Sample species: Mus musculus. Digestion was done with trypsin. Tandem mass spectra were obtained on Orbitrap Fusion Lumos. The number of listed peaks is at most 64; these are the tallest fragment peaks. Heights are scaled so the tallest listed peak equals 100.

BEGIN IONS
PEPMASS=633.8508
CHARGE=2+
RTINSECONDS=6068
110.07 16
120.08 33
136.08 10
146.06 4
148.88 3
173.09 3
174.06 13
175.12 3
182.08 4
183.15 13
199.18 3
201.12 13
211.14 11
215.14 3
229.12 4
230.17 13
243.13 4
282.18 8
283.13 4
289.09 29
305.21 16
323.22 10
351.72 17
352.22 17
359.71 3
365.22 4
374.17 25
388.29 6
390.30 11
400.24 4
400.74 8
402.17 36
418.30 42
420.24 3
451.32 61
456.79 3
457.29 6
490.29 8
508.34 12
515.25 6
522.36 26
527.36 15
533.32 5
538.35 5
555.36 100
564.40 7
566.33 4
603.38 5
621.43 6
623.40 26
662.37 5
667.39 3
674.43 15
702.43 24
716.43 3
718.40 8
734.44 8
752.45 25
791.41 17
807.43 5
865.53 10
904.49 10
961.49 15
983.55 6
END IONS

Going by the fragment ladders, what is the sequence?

Precursor m/z 633.8508 at 2+ works out to 1265.687 Da neutral mass.

y series (read from the C-terminus; start 19.018, water plus a proton):
y1 451.32: +432.30 = K(+304.21)
y2 522.36: +71.04 = A
y3 623.40: +101.04 = T
y4 752.45: +129.05 = E
y5 865.53: +113.08 = L/I
End of the y ladder to MH+: 401.16 = a gap (residues unknown)

b ladder, starting at 1.007 for a proton, read from the N-terminus:
b1 174.06: +173.05 = M with the terminal +42.01
b2 289.09: +115.03 = D
b3 402.17: +113.08 = L/I
b4 515.25: +113.08 = L/I

Peptide match (+42.01)-MDIIETAK(+304.21); calc. mass 1265.686 Da. The masses do not tell L from I, so that choice is not read from the ladders.

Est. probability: 0.99
Explained peaks: 146.06 is a1+, 174.06 is b1+, 289.09 is b2+, 305.21 is tag ion, 374.17 is a3+, 402.17 is b3+, 451.32 is y1+, 515.25 is b4+, 522.36 is y2+, 623.40 is y3+, 734.44 is y4-H2O+, 752.45 is y4+, 865.53 is y5+
Likely co-fragmented peptide: (+304.21)-EVEELILTESK(+304.21) (3+), giving 533.32 is b2+, 538.35 is y2+, 662.37 is b3+, 667.39 is y3+, 791.41 is b4+, 904.49 is b5+